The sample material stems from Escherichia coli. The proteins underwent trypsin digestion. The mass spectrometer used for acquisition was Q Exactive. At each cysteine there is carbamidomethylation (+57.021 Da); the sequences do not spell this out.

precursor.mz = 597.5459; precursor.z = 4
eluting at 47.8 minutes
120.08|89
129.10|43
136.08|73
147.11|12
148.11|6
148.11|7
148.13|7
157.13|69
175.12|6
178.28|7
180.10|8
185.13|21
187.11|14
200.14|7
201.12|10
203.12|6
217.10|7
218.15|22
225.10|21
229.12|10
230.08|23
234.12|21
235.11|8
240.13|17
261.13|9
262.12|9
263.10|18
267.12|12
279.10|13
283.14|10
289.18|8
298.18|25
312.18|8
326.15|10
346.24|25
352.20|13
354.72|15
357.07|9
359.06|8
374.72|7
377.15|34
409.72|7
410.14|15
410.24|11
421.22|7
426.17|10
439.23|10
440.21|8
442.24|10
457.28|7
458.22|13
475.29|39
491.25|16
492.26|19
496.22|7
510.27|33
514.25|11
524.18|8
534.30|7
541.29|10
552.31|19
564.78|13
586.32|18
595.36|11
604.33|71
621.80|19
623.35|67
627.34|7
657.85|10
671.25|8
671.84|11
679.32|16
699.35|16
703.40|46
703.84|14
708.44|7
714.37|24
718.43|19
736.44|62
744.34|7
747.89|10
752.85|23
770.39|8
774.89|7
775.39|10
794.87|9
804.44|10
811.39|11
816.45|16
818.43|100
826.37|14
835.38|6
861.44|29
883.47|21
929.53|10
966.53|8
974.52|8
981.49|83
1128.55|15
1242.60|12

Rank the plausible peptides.
ALSHTLLM(+15.99)FDNFYDVEEKAK, 99%

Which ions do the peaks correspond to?
120.08 [F immonium], 129.10 [y(1)-H2O], 136.08 [Y immonium], 147.11 [y(1)], 157.13 [a(2)], 185.13 [b(2)], 200.14 [y(2)-H2O], 201.12 [y(2)-NH3], 218.15 [y(2)], 225.10 [internal-SH], 229.12 [internal-VE], 230.08 [internal-DN], 234.12 [internal-NF-CO], 235.11 [internal-FD-CO], 261.13 [internal-LM(+15.99)], 262.12 [internal-NF], 263.10 [internal-FD], 279.10 [internal-YD], 312.18 [b(6)^2], 326.15 [internal-SHT], 346.24 [y(3)], 352.20 [y(6)^2], 377.15 [internal-FDN], 409.72 [y(7)^2], 410.14 [internal-M(+15.99)FD], 426.17 [internal-FYD], 439.23 [internal-LSHT], 442.24 [b(8)^2], 457.28 [y(4)-H2O], 458.22 [internal-EEKA], 475.29 [y(4)], 491.25 [y(8)^2], 492.26 [b(5)-H2O], 510.27 [b(5)], 524.18 [internal-M(+15.99)FDN], 564.78 [y(9)^2], 586.32 [y(5)-H2O], 595.36 [a(6)], 604.33 [y(5)], 621.80 [y(10)^2], 623.35 [b(6)], 679.32 [y(11)^2], 703.40 [y(6)], 703.84 [b(12)^2], 708.44 [a(7)], 718.43 [b(7)-H2O], 736.44 [b(7)], 744.34 [y(12)-NH3^2], 752.85 [y(12)^2], 818.43 [y(7)], 826.37 [y(13)^2], 883.47 [b(8)], 981.49 [y(8)], 1128.55 [y(9)], 1242.60 [y(10)]

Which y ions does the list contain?
y1, y2, y3, y4, y5, y6, y7, y8, y9, y10, y11, y12 and y13.

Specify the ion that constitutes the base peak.
The ion at m/z 818.43 is y(7), corresponding to the last 7 residues (DVEEKAK), charge 1+.

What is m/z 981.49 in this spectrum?
That peak, m/z 981.49, is y(8): the last 8 residues (YDVEEKAK), charge 1+.